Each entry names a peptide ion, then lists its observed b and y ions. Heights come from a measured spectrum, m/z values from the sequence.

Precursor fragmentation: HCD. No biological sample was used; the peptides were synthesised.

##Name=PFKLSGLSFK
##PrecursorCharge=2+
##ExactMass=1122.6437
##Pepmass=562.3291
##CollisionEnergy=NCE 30
[147.113:58] [y1]
[245.128:50] [b2]
[294.181:18] [y2]
[373.223:24] [b3]
[381.213:31] [y3]
[440.269:38] [y8++]
[486.307:22] [b4]
[494.297:3] [y4]
[513.803:38] [y9++]
[551.319:15] [y5]
[573.340:6] [b5]
[638.351:55] [y6]
[743.445:7] [b7]
[751.435:84] [y7]
[830.477:9] [b8]
[879.530:100] [y8]
[977.545:7] [b9]
[1026.598:39] [y9]
//

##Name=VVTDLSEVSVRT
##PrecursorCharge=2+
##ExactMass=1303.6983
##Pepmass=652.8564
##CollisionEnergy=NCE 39
[199.144:77] [b2]
[276.167:13] [y2]
[300.192:7] [b3]
[375.235:9] [y3]
[415.219:12] [b4]
[462.267:38] [y4]
[561.336:47] [y5]
[690.378:33] [y6]
[777.410:100] [y7]
[890.494:63] [y8]
[1005.521:49] [y9]
[1106.569:94] [y10]
[1205.637:7] [y11]
//

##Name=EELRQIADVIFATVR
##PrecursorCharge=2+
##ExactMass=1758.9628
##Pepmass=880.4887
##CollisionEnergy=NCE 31
[175.119:14] [y1]
[259.092:2] [b2]
[446.272:2] [y4]
[527.780:4] [b9++]
[528.278:8] [b4]
[584.322:1] [b10++]
[593.341:1] [y5]
[706.425:2] [y6]
[751.446:100] [y13++]
[805.493:37] [y7]
[815.967:22] [y14++]
[840.457:3] [b7]
[920.520:4] [y8]
[955.484:35] [b8]
[991.557:11] [y9]
[1054.553:3] [b9]
[1104.641:5] [y10]
[1167.637:8] [b10]
[1232.700:9] [y11]
[1314.705:3] [b11]
[1385.742:3] [b12]
[1486.790:1] [b13]
[1585.858:5] [b14]
//